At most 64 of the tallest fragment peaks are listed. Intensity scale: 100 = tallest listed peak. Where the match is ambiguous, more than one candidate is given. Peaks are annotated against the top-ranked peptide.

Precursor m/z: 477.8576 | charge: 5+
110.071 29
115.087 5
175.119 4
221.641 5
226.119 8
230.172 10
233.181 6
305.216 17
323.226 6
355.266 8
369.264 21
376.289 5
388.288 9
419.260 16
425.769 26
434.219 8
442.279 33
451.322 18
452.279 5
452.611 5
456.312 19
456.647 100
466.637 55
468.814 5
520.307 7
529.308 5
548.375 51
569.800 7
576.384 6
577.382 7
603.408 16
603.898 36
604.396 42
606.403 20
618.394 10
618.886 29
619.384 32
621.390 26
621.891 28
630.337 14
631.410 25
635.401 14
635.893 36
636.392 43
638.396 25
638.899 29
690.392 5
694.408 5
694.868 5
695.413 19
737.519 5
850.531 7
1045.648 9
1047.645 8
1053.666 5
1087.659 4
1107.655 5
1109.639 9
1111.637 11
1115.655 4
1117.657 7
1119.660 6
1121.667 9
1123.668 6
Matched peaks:
* 175.119 = y1
* 434.219 = y3
* 630.337 = y5
* 442.279 = b1
* 221.641 = b1 2+
* 569.800 = b9 2+
* 694.868 = b11 2+
* 110.071 = H immonium
* 305.216 = intact tag
Hits:
1. [TMTpro]-HASGGSTVHIHPQAAPVVC[Carbamidomethyl]R | 90%
Mods: a TMTpro tag on the N-terminus and carbamidomethylation on C19; Mass error: +2.5 ppm; Cleavages seen: 6 of 19; Source protein: E3 ubiquitin-protein ligase HUWE1 (HUWE1, Q7Z6Z7); Protein positions: 3315-3334; Species: Homo sapiens; Residues the ladder does not order: A2-H9, I10-H11, P12-A15, P16-V17, V18-C19

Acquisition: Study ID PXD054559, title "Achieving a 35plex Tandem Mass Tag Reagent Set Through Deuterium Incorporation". This sample is of Homo sapiens origin. Experimental condition: material: cells. The peptides come from proteins digested with trypsin. Ions fragmented via HCD.